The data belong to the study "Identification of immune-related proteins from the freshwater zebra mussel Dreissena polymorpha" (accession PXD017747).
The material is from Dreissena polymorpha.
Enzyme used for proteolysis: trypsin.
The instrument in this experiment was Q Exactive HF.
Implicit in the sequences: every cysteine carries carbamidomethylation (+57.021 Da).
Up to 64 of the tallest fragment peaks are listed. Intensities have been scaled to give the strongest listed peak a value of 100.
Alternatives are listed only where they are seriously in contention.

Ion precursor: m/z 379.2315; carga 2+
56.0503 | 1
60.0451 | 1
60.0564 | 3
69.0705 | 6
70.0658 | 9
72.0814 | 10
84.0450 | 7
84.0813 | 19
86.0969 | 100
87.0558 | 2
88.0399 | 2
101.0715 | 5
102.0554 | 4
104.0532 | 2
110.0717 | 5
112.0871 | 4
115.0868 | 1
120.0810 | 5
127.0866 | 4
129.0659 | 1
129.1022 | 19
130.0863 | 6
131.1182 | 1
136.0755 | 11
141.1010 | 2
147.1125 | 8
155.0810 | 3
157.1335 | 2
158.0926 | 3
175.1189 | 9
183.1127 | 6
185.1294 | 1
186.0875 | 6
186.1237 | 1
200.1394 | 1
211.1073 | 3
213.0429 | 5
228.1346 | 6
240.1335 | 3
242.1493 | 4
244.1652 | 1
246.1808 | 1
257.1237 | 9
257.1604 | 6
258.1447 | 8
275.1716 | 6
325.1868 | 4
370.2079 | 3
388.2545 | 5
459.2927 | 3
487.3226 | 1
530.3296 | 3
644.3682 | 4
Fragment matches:
147.1125  y1
275.1716  y2
388.2545  y3
459.2927  y4
530.3296  y5
644.3682  y6
228.1346  b2
370.2079  b4
129.1022  y1-H2O
130.0863  y1-NH3
257.1604  y2-H2O
258.1447  y2-NH3
211.1073  b2-NH3
200.1394  a2
157.1335  int AL-CO
158.0926  int NA-CO
185.1294  int AL
186.0875  int NA
242.1493  int LQ
257.1237  int NAA
84.0450  immonium Q-NH3
84.0813  immonium K-NH3
86.0969  immonium L/I
87.0558  immonium N
101.0715  immonium Q
Ranking:
  INAALQK: near certain
Modified residues: none
Formula: C33H60N10O10
Mass error: -1.2 ppm
Explained intensity: 69%
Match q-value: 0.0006
Stretches of unproven order: none